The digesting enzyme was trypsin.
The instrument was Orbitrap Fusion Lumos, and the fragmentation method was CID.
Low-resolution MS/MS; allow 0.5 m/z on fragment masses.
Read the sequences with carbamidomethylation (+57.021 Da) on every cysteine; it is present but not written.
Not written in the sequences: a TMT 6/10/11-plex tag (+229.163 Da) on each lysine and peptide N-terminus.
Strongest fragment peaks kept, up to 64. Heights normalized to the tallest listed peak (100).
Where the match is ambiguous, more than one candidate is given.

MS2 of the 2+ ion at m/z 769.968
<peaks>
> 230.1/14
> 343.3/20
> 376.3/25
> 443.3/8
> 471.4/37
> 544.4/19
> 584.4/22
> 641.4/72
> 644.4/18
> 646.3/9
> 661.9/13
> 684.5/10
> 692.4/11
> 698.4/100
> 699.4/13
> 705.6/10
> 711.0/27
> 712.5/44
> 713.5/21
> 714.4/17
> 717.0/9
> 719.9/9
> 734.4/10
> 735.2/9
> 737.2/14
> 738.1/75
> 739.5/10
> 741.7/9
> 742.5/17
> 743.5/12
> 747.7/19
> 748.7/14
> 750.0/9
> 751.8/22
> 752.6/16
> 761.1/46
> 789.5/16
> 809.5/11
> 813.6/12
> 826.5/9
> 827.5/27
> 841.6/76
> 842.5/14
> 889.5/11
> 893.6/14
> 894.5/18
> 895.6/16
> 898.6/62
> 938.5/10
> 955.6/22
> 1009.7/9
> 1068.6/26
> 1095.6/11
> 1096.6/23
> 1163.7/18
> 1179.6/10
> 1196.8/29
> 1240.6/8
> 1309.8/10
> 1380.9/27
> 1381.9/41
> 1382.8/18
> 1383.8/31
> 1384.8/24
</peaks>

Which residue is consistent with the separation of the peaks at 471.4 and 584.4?
For a gap of 113.0, the match is leucine or isoleucine (L/I), with residue mass 113.1.

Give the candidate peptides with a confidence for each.
IQLQEGPPAK [0.99]

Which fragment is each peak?
343.3: b1
376.3: y1
443.3: a2
471.4: b2
544.4: y3
584.4: b3
641.4: y4
684.5: a4
698.4: y5
699.4: y5 M+1
712.5: b4
713.5: b4 M+1
761.1: parent-18^2
809.5: y6-18
813.6: a5
827.5: y6
841.6: b5
842.5: b5 M+1
898.6: b6
938.5: y7-17
955.6: y7
1068.6: y8
1163.7: b9
1179.6: y9-17
1196.8: y9

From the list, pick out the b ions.
b1, b2, b3, b4, b5, b6 and b9.